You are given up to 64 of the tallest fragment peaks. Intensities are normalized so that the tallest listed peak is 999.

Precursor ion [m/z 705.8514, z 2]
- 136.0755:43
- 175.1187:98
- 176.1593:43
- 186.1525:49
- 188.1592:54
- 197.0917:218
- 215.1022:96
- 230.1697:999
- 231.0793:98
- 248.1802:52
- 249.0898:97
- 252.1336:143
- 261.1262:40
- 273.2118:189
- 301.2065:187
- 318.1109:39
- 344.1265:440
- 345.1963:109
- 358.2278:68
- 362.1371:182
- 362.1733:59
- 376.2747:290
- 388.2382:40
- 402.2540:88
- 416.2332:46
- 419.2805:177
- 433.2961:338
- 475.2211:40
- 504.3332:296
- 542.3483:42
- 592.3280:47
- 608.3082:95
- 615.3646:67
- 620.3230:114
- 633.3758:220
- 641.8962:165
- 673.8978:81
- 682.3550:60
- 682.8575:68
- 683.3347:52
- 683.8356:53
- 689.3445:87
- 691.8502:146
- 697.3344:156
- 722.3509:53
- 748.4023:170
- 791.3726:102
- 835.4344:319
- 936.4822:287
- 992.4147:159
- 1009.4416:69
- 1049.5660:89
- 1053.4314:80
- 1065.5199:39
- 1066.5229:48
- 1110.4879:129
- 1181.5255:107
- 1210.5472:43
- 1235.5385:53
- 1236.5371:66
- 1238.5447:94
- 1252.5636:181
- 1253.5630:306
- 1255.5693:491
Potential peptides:
* (ac)-ATM(ox)LTSDEAGK(tmt) [confident]
Mods: acetylation on the N-terminus, oxidation on M3 and a TMT 6/10/11-plex tag on K11 | Chemical formula: C55[13C]4H100N13[15N]O23S | Calculated mass: 1409.6911 Da | Precursor error: -2.0 ppm | Matched intensity: 48% | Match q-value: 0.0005 | Protein match: Exportin-1 (emb, Q9TVM2) | Location: 2-12 | Taxon: Drosophila melanogaster | Residues whose order the peaks leave open: A1-T2
Interpreted peaks:
376.27 y1
433.30 y2
504.33 y3
633.38 y4
748.40 y5
835.43 y6
936.48 y7
1049.57 y8
215.10 b2
362.14 b3
475.22 b4
615.36 y4-H2O
197.09 b2-H2O
344.13 b3-H2O
697.33 p-NH3²⁺
362.17 int(TM(ox)L)
230.17 whole tag

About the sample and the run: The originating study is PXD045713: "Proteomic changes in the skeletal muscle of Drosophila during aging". The biological material was derived from Drosophila melanogaster. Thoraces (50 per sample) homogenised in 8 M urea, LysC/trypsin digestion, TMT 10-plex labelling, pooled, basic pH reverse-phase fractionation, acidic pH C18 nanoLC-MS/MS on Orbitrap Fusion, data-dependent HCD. The sample: run type: fraction series; strain: w1118; material: thorax (skeletal muscle), male; mixed conditions: age 1 week and 8 weeks; fraction: 1. Cleavage enzyme: trypsin. Fragmentation was carried out by HCD, with Orbitrap Fusion as the instrument.